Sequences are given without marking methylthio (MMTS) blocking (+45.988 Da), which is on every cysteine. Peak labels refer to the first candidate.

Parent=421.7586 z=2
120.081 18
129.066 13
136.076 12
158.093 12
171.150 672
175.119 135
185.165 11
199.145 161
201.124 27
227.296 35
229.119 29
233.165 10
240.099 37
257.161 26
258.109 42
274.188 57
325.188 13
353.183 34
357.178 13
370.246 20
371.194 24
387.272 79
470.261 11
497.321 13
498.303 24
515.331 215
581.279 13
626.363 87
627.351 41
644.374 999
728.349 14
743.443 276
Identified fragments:
| m/z | ion |
|---|---|
| 175.119 | y1 |
| 274.188 | y2 |
| 387.272 | y3 |
| 515.331 | y4 |
| 644.374 | y5 |
| 743.443 | y6 |
| 199.145 | b2 |
| 158.093 | y1-NH3 |
| 257.161 | y2-NH3 |
| 370.246 | y3-NH3 |
| 497.321 | y4-H2O |
| 498.303 | y4-NH3 |
| 626.363 | y5-H2O |
| 627.351 | y5-NH3 |
| 171.150 | a2 |
| 201.124 | internal-VE-CO |
| 229.119 | internal-VE |
| 240.099 | internal-EQ-H2O |
| 258.109 | internal-EQ |
| 353.183 | internal-EQL-H2O |
| 357.178 | internal-VEQ |
| 371.194 | internal-EQL |
| 470.261 | internal-VEQL |
Peptide: VVEQLVR [confident, 99%]
Mods: none; Calculated monoisotopic mass: 841.5022 Da; Precursor mass error: +0.6 ppm; Neutral mass: 841.503 Da; Residues whose order the peaks leave open: none

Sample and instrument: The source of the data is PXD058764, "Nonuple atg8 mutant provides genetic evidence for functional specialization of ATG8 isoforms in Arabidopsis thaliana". The sample was sourced from Arabidopsis thaliana. Sample details: strain: Col-0; material: seedlings, 7-day-old; extract: streptavidin pull-down of biotinylated proteins, on-bead trypsin digest. Proteins were digested with trypsin. Instrument: Orbitrap Exploris 480; fragmentation: HCD.